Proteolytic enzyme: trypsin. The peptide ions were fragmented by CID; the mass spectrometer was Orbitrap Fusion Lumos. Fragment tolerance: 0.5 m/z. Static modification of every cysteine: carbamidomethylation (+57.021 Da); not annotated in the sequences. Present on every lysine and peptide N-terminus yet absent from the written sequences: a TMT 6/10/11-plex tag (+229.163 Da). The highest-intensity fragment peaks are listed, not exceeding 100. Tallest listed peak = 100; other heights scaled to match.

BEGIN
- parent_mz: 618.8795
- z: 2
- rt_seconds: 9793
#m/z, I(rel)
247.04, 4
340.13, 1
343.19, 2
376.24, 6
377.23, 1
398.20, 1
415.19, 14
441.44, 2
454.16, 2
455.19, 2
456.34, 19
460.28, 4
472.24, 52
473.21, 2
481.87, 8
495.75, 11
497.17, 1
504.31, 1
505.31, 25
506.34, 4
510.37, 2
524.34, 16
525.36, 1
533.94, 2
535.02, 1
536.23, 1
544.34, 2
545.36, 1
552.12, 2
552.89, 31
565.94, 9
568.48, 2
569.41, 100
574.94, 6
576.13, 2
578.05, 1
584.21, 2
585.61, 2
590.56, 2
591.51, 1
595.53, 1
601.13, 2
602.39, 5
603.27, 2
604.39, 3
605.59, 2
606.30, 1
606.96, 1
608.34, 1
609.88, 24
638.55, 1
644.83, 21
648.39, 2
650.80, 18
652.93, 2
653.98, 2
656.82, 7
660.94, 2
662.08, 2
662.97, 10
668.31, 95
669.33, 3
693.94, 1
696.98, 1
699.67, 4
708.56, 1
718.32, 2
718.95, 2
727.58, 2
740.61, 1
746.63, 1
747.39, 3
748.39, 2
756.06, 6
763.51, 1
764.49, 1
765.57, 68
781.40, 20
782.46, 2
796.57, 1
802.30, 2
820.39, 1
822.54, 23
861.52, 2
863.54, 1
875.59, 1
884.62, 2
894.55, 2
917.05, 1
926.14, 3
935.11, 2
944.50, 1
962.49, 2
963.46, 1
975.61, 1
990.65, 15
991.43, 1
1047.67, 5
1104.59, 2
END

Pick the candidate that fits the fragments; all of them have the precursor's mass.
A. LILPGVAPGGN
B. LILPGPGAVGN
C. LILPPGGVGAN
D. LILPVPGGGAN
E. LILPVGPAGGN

Final answer: E, LILPVGPAGGN. The matched b and y ions number 12 for A, 9 for B, 9 for C, 9 for D and 14 for E.

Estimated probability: 99%
Ions assigned: y(3) = 247.04; y(5) = 415.19; y(6)-H2O = 454.16; y(6)-NH3 = 455.19; b(2) = 456.34; y(6) = 472.24; y(6)+i = 473.21; b(3) = 569.41; parent-H2O²⁺ = 609.88; y(8) = 668.31; y(8)+i = 669.33; b(5) = 765.57; y(9) = 781.40; y(9)+i = 782.46; b(6) = 822.54; b(8) = 990.65; b(9) = 1047.67